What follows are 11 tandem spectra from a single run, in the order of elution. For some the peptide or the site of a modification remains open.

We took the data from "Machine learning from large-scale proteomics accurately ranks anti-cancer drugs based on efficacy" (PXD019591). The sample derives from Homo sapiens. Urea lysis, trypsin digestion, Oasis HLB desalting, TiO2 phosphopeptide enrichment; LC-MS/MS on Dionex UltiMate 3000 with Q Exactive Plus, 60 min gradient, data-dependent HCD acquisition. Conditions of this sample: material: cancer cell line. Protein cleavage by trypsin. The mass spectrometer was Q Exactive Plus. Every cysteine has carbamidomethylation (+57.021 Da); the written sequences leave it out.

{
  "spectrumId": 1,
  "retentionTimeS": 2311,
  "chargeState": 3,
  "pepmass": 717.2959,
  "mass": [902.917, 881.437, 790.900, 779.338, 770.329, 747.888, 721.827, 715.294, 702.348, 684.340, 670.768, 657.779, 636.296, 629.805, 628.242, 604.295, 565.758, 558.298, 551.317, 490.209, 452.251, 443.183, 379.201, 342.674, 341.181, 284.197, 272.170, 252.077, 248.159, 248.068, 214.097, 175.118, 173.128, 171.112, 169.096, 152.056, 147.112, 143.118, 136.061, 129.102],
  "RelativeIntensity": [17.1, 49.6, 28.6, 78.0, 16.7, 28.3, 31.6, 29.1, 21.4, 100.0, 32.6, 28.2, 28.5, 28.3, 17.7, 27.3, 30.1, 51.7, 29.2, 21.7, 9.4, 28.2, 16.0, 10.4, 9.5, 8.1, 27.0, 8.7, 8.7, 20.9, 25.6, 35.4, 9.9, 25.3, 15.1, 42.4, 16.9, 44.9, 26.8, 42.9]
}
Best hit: SCSIDRS[Phospho]PGAGSLGS[Phospho]PASQR
Probability: 50%
Lower-ranked matches: SCS[Phospho]IDRSPGAGSLGS[Phospho]PASQR (30%); SCSIDRSPGAGS[Phospho]LGS[Phospho]PASQR (10%)
Positional isomers that this scan does not fully resolve.
Measured neutral mass: 2148.866 Da
Fragment annotation, assuming the first:
  684.34 y7-H3PO4
  558.30 y5
  175.12 y1
  248.07 b2
  628.24 b12++
  902.92 y18-H3PO4++
  342.67 y7-H3PO4++

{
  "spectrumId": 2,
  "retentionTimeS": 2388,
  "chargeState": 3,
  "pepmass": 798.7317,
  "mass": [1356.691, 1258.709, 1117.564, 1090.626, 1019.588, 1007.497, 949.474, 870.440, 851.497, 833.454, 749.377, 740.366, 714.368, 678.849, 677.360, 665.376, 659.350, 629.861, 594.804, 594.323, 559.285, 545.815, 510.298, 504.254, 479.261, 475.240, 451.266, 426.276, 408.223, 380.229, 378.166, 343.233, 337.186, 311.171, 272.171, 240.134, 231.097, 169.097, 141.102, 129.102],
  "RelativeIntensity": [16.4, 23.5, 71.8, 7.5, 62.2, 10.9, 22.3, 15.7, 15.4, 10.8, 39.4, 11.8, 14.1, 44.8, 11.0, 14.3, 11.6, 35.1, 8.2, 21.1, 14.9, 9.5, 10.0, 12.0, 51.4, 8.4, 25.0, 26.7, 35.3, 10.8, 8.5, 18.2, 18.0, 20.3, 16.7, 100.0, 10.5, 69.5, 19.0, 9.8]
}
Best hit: APAPASAPPGPS[Phospho]EELLRQLEQR
Probability: 35%
Lower-ranked matches: APAPAS[Phospho]APPGPSEELLRQLEQR (25%)
Positional isomers that this scan does not fully resolve.
Measured neutral mass: 2393.173 Da
Fragment annotation, assuming the first:
  240.13 b3
  169.10 b2
  408.22 b5
  141.10 a2
  337.19 b4
  380.23 a5

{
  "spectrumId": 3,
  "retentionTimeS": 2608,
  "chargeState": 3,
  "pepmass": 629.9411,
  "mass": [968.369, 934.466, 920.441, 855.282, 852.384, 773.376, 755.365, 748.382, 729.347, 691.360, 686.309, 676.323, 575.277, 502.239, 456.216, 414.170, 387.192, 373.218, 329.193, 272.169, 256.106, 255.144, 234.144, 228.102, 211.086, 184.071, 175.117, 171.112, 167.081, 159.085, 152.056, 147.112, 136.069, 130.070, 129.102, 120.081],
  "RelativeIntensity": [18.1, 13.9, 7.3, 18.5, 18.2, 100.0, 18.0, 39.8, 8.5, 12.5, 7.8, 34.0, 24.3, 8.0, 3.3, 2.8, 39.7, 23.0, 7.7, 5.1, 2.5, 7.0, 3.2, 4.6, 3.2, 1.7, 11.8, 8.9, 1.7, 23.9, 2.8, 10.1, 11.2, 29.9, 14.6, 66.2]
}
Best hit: KNSS[Phospho]QDDLFPTSDTPR
Probability: 50%
Lower-ranked matches: KNS[Phospho]SQDDLFPTSDTPR (45%)
Positional isomers that this scan does not fully resolve.
Measured neutral mass: 1886.801 Da
Fragment annotation, assuming the first:
  773.38 y7
  120.08 imm F
  387.19 y7++
  676.32 y6
  575.28 y5
  373.22 y3
  855.28 b7
  968.37 b8
  755.37 y7-H2O
  175.12 y1
  920.44 y8
  255.14 y2-NH3
  272.17 y2

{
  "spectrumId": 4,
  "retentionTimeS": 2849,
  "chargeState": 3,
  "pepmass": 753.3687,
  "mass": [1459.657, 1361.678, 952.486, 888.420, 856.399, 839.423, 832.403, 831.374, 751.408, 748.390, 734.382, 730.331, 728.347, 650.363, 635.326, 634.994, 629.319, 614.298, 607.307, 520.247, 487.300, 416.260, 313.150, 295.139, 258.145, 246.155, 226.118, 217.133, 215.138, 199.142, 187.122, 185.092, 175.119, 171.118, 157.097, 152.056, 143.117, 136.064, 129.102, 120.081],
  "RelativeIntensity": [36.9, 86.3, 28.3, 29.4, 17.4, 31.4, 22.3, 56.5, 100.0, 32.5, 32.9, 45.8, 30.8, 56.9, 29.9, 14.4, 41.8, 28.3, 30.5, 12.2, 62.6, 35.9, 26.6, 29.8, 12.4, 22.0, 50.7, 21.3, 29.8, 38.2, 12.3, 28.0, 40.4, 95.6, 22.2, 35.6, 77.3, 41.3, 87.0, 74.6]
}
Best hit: AVSPQSTKPMAES[Phospho]ITYAAVAR
Probability: 98%
Monoisotopic mass: 2257.0814 Da; Matched intensity: 55%; Bonds covered: 10 of 20; Measured neutral mass: 2257.084 Da
Fragment annotation:
  751.41 y7
  1361.68 y13-H3PO4
  143.12 a2
  487.30 y5
  650.36 y6
  226.12 internal PQ
  730.33 y13++
  175.12 y1
  1459.66 y13
  416.26 y4
  734.38 y7-NH3
  839.42 y16-H3PO4++
  215.14 internal IT
  295.14 internal SPQ-H2O
  888.42 y16++
  614.30 b12++
  185.09 internal SP
  313.15 internal SPQ
  157.10 internal SP-CO
  246.16 y2
  258.15 b3

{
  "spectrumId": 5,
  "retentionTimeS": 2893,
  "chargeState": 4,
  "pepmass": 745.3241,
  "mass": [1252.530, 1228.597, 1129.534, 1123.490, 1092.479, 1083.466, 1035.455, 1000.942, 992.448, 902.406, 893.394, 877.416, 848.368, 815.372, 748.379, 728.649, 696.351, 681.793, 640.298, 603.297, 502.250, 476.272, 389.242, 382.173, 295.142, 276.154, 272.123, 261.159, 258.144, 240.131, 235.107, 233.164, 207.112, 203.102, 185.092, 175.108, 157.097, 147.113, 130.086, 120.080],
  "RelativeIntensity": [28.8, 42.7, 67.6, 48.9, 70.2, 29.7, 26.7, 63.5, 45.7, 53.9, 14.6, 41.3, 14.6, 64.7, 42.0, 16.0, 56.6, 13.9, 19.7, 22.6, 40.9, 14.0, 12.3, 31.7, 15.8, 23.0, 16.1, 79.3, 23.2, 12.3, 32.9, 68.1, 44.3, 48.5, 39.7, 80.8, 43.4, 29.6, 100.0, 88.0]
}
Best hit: TTSFFLNS[Phospho]PEKEHQEMDEGSQSLEK
Probability: 99%
Monoisotopic mass: 2977.2689 Da; Matched intensity: 69%; Bonds covered: 11 of 24; Measured neutral mass: 2977.267 Da
Fragment annotation:
  130.09 y1-NH3
  120.08 imm F
  175.11 a2
  261.16 internal FL
  1092.48 y19-H3PO4++
  233.16 internal FL-CO
  1000.94 y17++
  1123.49 y10
  203.10 b2
  992.45 y9
  207.11 internal SF-CO
  748.38 y7
  877.42 y8
  185.09 b2-H2O
  235.11 internal SF
  382.17 internal SFF
  147.11 y1
  1252.53 y11
  1035.46 y18-H3PO4++
  258.14 y2-H2O
  276.15 y2
  272.12 b3-H2O
  295.14 internal FF
  476.27 y4
  681.79 y12-H2O++
  389.24 y3

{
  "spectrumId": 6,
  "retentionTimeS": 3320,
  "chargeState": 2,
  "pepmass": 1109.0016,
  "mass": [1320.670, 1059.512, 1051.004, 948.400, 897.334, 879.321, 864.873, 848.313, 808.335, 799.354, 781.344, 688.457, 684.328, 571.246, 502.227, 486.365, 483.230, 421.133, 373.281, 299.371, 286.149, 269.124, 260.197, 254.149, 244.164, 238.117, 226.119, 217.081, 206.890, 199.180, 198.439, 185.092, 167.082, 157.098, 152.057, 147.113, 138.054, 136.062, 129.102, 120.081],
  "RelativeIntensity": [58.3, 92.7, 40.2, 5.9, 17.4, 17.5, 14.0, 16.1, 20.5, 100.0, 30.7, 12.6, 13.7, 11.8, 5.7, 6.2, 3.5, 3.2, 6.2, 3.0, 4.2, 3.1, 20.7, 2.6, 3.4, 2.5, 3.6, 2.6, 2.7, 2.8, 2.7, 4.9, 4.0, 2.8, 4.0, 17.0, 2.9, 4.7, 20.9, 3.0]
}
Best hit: ERSES[Phospho]LDPDSSMDTTLILK
Probability: 95%
Monoisotopic mass: 2215.9920 Da; Matched intensity: 53%; Bonds covered: 8 of 18; Measured neutral mass: 2215.989 Da
Fragment annotation:
  799.35 b7-H3PO4
  1320.67 y12
  129.10 y1-H2O
  260.20 y2
  879.32 b7-H2O
  897.33 b7
  147.11 y1
  684.33 b6-H3PO4
  688.46 y6
  571.25 b5-H3PO4
  373.28 y3
  486.37 y4
  502.23 b4
  286.15 b2
  269.12 b2-NH3
  217.08 internal SE

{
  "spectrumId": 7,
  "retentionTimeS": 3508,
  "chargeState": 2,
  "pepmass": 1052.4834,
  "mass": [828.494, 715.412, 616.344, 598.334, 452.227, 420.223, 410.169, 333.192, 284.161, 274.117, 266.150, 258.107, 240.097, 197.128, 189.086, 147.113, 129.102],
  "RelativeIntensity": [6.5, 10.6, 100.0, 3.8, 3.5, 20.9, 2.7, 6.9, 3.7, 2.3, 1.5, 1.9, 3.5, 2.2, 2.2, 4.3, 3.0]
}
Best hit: STSSTSSGSNS[Phospho]NVLVPVSWK
Probability: 15%
Lower-ranked matches: STSSTSSGS[Phospho]NSNVLVPVSWK (15%); STS[Phospho]STSSGSNSNVLVPVSWK (15%); STSSTSS[Phospho]GSNSNVLVPVSWK (15%)
Positional isomers that this scan does not fully resolve.
Measured neutral mass: 2102.952 Da
Fragment annotation, assuming the first:
  616.34 y5
  420.22 y3
  715.41 y6
  333.19 y2
  828.49 y7
  147.11 y1
  598.33 y5-H2O
  284.16 internal PVS
  129.10 y1-H2O
  274.12 internal SW
  189.09 b2
  197.13 internal VP
  258.11 b3-H2O
  266.15 internal PVS-H2O

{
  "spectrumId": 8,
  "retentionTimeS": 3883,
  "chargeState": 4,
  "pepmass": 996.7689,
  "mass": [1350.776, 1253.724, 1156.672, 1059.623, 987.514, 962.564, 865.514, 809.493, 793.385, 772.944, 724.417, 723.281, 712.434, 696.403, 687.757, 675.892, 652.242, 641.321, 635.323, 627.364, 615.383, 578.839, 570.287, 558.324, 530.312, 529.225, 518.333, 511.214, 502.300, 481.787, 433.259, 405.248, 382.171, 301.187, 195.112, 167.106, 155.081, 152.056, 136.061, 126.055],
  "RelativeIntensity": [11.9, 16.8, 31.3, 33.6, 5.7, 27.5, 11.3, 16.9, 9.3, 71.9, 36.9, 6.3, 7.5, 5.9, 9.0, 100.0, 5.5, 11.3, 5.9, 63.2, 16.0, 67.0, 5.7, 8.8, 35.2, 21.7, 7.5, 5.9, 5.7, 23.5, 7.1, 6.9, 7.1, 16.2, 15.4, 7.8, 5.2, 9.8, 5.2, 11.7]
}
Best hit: ALEQQAST[Phospho]PPPPPPPPLLPGSSAEPPPPPPPPPLPSVGAK
Probability: 60%
Lower-ranked matches: ALEQQAS[Phospho]TPPPPPPPPLLPGSSAEPPPPPPPPPLPSVGAK (20%); ALEQQASTPPPPPPPPLLPGSS[Phospho]AEPPPPPPPPPLPSVGAK (5%); ALEQQASTPPPPPPPPLLPGS[Phospho]SAEPPPPPPPPPLPSVGAK (5%)
Positional isomers that this scan does not fully resolve.
Measured neutral mass: 3983.046 Da
Fragment annotation, assuming the first:
  675.89 y14++
  772.94 y16++
  578.84 y12++
  627.36 y13++
  724.42 y15++
  530.31 y11++
  1059.62 y11
  1156.67 y12
  962.56 y10
  481.79 y10++
  529.23 internal PGSSAE
  1253.72 y13
  615.38 internal PPPPLL
  195.11 internal PP
  1350.78 y14
  865.51 y9
  641.32 b6
  558.32 y6
  518.33 internal PPPLL
  433.26 y9++
  405.25 internal PPPL
  570.29 b5
  502.30 internal PPPPL
  155.08 internal PG

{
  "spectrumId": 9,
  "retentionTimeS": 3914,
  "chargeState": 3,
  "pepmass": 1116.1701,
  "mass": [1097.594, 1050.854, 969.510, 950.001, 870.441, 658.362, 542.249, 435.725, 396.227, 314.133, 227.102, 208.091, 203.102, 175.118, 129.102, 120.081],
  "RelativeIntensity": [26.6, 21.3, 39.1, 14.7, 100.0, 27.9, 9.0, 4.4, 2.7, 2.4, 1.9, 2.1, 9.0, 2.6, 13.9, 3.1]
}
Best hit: [Gln->pyro-Glu]-QQS[Phospho]TSSDRVSQT[Phospho]PESLDFLKVPDQGAAGVR
Probability: 5%
Lower-ranked matches: [Gln->pyro-Glu]-QQSTS[Phospho]SDRVSQT[Phospho]PESLDFLKVPDQGAAGVR (5%); [Gln->pyro-Glu]-QQSTSS[Phospho]DRVSQT[Phospho]PESLDFLKVPDQGAAGVR (5%); [Gln->pyro-Glu]-QQSTSSDRVS[Phospho]QT[Phospho]PESLDFLKVPDQGAAGVR (5%)
Positional isomers that this scan does not fully resolve.
Measured neutral mass: 3345.488 Da
Fragment annotation, assuming the first:
  870.44 y9
  969.51 y10
  658.36 y7
  1097.59 y11
  950.00 y18++
  542.25 internal PESLD
  435.73 y9++
  120.08 imm F
  175.12 y1
  314.13 internal PES
  227.10 internal PE

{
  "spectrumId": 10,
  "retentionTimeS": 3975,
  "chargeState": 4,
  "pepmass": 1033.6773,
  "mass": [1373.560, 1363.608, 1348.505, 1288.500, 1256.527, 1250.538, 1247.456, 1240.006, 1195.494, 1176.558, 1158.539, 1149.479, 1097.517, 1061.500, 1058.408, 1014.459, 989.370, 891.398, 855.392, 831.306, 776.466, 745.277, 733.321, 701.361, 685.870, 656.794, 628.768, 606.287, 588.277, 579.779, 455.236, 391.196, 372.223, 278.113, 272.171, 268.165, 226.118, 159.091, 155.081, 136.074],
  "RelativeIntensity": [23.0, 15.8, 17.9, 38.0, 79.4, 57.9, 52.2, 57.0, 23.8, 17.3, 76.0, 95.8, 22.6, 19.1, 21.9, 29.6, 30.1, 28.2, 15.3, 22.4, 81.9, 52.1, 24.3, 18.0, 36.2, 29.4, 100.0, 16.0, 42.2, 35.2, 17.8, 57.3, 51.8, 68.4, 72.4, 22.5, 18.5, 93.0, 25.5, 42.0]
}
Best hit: DTFEHDPSESIDEFNKSS[Phospho]ATSGDIWPGLSAYDNS[Phospho]PR
Probability: 20%
Lower-ranked matches: DTFEHDPSESIDEFNKS[Phospho]SATSGDIWPGLSAYDNS[Phospho]PR (20%); DTFEHDPSES[Phospho]IDEFNKSSATSGDIWPGLSAYDNS[Phospho]PR (20%); DTFEHDPSESIDEFNKSSATS[Phospho]GDIWPGLSAYDNS[Phospho]PR (20%)
Positional isomers that this scan does not fully resolve.
Measured neutral mass: 4130.680 Da
Fragment annotation, assuming the first:
  628.77 y11++
  159.09 imm W
  1256.53 y11
  272.17 y2
  1240.01 b23-H3PO4++
  745.28 b6
  136.07 imm Y
  579.78 y11-H3PO4++
  989.37 y8
  891.40 y8-H3PO4
  155.08 internal PG
  733.32 y6-H3PO4
  268.17 internal PGL
  831.31 y6
  1058.41 b9
  1061.50 y10-H3PO4
  455.24 y4-H3PO4

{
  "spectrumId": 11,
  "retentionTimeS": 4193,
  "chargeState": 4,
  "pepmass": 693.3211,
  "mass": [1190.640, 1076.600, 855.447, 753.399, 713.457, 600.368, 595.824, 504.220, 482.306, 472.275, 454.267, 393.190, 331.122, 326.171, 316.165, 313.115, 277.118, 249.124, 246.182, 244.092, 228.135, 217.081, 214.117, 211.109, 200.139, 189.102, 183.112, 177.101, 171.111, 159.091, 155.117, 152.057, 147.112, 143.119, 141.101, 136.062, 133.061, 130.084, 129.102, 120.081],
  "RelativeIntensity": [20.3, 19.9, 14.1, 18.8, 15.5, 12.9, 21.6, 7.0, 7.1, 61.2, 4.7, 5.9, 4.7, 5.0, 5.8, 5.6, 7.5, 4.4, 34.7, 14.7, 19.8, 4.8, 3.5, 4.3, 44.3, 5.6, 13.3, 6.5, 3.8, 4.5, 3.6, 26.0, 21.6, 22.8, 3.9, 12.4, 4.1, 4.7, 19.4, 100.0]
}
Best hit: NIDQSEFEGFS[Phospho]FVNSEFLKPEVK
Probability: 90%
Monoisotopic mass: 2769.2575 Da; Matched intensity: 79%; Bonds covered: 8 of 22; Measured neutral mass: 2769.255 Da
Fragment annotation:
  120.08 imm F
  472.28 y4
  200.14 a2
  246.18 y2
  595.82 y10++
  147.11 y1
  1190.64 y10
  1076.60 y9
  228.14 b2
  129.10 y1-H2O
  753.40 y13-H3PO4++
  713.46 y6
  244.09 internal DQ
  855.45 y15-H3PO4++
  600.37 y5
  277.12 internal EF
  313.12 internal DQS-H2O
  326.17 internal PEV
  217.08 internal SE
  331.12 internal DQS
  130.08 y1-NH3
  454.27 y4-H2O
  249.12 internal EF-CO
  211.11 b2-NH3
  214.12 internal VN